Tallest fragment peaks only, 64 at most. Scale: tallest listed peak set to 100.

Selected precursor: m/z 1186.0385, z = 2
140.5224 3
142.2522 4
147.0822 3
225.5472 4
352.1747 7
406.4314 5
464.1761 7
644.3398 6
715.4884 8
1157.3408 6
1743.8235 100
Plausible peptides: {"GPEESQPPQLYAAEDDETPAAR": "60%"}
Peak annotations: y6 (644.3398) | y16 (1743.8235)

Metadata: Organism(s): Mus musculus. Conditions of this sample: material: RNA pull-down eluate from differentiated neuronal cell lysate; extract: desthiobiotinylated RNA affinity purification. Digested with trypsin. MS/MS acquired on Q Exactive HF. Processing: isotope clusters collapsed and converted to charge 1; other peaks left as measured.